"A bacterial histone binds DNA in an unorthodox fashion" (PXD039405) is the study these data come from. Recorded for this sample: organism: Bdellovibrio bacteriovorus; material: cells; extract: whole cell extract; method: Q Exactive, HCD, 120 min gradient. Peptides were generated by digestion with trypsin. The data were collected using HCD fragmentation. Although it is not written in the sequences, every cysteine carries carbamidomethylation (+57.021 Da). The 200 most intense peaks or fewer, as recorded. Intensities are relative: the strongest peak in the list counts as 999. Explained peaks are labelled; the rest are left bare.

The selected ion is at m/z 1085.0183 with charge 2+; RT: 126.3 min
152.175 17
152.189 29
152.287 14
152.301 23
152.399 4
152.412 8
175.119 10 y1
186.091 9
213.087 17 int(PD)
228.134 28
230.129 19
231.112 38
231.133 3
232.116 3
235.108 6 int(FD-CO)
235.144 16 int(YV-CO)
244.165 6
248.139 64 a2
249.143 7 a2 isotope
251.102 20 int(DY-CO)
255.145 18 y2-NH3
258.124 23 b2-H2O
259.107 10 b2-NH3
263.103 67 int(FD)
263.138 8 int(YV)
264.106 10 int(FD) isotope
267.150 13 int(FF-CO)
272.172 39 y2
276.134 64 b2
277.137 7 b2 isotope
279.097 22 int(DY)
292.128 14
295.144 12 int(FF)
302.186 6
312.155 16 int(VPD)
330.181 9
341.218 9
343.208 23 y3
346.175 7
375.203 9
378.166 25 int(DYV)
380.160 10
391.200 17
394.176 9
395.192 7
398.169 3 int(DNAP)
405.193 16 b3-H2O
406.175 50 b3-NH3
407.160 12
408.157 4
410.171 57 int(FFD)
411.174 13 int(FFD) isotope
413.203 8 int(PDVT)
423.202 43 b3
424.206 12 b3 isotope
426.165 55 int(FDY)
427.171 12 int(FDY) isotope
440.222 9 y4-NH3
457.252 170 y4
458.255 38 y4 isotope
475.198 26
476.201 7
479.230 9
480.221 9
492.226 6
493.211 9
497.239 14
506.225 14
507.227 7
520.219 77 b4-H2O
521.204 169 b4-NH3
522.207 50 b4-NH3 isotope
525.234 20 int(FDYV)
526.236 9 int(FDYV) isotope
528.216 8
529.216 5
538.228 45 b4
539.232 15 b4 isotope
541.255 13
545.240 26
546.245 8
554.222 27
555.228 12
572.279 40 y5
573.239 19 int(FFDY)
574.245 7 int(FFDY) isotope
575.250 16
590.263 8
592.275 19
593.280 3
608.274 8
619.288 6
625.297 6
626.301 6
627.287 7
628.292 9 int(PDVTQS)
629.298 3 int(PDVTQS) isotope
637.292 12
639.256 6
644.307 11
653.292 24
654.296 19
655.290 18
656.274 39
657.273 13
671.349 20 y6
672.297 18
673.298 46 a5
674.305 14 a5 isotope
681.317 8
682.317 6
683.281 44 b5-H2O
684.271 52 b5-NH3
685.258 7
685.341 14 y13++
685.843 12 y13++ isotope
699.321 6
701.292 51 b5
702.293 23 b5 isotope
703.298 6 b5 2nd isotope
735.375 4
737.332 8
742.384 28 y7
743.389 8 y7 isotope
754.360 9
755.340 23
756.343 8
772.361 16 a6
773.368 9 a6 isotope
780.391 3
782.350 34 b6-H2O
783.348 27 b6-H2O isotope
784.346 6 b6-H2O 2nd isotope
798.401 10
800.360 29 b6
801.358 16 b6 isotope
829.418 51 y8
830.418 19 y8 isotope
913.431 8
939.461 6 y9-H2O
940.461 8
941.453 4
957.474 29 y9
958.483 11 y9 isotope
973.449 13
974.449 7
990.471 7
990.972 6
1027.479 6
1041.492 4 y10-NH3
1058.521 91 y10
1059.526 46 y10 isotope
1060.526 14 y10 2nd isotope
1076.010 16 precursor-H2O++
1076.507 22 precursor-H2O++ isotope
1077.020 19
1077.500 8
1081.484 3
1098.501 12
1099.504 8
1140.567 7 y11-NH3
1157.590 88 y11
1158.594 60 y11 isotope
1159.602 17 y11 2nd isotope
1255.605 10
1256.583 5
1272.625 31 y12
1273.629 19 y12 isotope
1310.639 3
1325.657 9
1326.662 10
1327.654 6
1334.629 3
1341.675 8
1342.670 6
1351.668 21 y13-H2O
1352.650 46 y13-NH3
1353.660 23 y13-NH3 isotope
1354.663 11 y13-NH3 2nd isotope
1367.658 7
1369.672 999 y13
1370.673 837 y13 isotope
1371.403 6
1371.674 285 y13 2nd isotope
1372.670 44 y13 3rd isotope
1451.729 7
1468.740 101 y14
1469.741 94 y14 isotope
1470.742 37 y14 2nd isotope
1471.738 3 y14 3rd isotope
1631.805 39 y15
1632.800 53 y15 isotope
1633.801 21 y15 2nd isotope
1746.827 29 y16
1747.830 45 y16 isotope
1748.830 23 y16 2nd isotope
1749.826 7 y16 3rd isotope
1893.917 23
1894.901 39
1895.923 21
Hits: {"QFFDYVPDVTQSAVDNAPR": "99%"}
Theoretical neutral mass: 2168.0174 Da
Share of listed intensity explained: 82%
Backbone bonds with an ion: 17 of 18
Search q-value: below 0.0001
Organism: Bdellovibrio bacteriovorus
Observed mass: 2168.022 Da
Order taken from the database: Q1-F2